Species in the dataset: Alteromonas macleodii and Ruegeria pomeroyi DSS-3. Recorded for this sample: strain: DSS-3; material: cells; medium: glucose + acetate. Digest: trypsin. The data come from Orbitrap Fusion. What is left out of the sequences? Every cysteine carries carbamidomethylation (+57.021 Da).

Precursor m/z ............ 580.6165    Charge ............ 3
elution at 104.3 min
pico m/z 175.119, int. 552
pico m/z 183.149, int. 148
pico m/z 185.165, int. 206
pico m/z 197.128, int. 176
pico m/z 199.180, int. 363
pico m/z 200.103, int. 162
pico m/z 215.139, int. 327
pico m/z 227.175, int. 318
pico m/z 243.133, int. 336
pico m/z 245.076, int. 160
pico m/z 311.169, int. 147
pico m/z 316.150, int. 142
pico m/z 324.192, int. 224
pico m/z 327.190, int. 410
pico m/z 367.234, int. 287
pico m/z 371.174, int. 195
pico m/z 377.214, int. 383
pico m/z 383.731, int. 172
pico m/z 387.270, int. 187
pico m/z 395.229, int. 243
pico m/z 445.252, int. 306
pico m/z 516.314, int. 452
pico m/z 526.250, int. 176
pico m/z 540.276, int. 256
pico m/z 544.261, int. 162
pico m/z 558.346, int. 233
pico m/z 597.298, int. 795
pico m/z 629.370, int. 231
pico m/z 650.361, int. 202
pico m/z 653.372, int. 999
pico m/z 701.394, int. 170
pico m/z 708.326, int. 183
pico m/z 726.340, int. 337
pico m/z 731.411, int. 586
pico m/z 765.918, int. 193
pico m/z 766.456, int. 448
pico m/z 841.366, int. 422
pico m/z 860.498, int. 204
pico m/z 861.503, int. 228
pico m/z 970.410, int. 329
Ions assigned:
| m/z | ion |
|---|---|
| 597.298 | y5 |
| 175.119 | y1 |
| 841.366 | y7 |
| 377.214 | y3 |
| 726.340 | y6 |
| 243.133 | b2 |
| 970.410 | y8 |
| 215.139 | a2 |
| 540.276 | y4 |
| 324.192 | b3-H2O |
| 708.326 | y6-H2O |
| 526.250 | b5-H2O |
| 544.261 | b5 |
| 316.150 | int. SDI |
Best hit: ELVSDILEDEGYTTR (almost certain)
Modifications: none; Precursor mass error: +0.9 ppm; Explained intensity: 38%; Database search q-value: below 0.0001; Protein: Nif-specific regulatory protein (ntrX, Q5LRP0)